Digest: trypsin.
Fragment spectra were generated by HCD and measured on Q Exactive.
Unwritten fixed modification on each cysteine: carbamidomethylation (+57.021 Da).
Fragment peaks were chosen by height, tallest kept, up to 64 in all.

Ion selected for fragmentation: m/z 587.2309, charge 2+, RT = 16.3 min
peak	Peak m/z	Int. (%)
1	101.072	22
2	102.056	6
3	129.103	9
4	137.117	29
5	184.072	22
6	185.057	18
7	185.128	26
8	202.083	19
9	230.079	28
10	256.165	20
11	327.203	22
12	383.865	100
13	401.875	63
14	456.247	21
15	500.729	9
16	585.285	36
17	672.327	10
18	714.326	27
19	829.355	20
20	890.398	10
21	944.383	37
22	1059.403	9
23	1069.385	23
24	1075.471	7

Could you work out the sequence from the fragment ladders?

Neutral mass 1172.447 Da (precursor m/z 587.2309, 2+).

Beginning at water plus a proton (19.018), read the y ions from the C-terminus:
y1 185.128: +166.110 = R(+10.01)
y2 256.165: +71.037 = A
y3 327.203: +71.038 = A
y4 456.247: +129.044 = E
y5 585.285: +129.038 = E
y6 714.326: +129.041 = E
y7 829.355: +115.029 = D
y8 944.383: +115.028 = D
y9 1059.403: +115.020 = D
Step from the final y ion to the whole peptide (MH+): 114.05 = N

Record: peptide NDDDEEEAAR[+10.0083], matched; mass 1172.446 Da, calculated.

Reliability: 0.99
Annotation: y8 = 944.383; y5 = 585.285; b2 = 230.079; y6 = 714.326; y1 = 185.128; y3 = 327.203; y4 = 456.247; y7 = 829.355; y2 = 256.165; a2 = 202.083; y9 = 1059.403; imm. E = 102.056